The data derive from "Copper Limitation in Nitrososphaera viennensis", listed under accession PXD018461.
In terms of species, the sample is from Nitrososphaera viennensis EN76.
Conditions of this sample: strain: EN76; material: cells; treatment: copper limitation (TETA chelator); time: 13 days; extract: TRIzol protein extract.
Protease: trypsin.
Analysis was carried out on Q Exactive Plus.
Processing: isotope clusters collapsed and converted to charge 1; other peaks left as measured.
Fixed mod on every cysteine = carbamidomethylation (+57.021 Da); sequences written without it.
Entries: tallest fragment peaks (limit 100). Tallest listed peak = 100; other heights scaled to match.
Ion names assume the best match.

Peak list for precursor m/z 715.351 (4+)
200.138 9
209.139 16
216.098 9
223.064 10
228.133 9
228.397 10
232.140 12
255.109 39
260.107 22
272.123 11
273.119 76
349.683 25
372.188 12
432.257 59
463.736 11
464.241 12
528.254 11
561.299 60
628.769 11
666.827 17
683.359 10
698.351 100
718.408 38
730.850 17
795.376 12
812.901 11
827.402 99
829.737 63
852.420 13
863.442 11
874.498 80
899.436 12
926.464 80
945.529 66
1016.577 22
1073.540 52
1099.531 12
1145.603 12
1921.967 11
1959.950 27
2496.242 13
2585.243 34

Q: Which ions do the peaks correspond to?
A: 200.138 -> int. QV-CO; 216.098 -> int. SQ; 228.133 -> int. QV; 232.140 -> y(2); 255.109 -> b(3)-H2O; 260.107 -> int. QM; 273.119 -> b(3); 349.683 -> y(6)++; 372.188 -> b(4); 432.257 -> y(4); 463.736 -> y(8)++; 464.241 -> y(8)++ iso1; 528.254 -> int. VYQH; 561.299 -> y(5); 666.827 -> y(11)++; 698.351 -> y(6); 730.850 -> y(12)++; 795.376 -> y(13)++; 827.402 -> y(7); 829.737 -> y(20)+++; 899.436 -> b(8); 926.464 -> y(8); 1073.540 -> y(9); 1959.950 -> y(16)

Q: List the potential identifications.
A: GSQVYQHVKELEQMQFVEHESLGR
Conf.: 0.99

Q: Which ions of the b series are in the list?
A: b3, b4 and b8.

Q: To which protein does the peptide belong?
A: SMC-Scp complex subunit ScpB (NVIE_006990, A0A060HP20), residues 118 to 141.

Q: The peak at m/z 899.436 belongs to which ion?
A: Ion: b(8). m/z: 899.436. Corresponds to the first 8 residues (GSQVYQHV), charge 1+.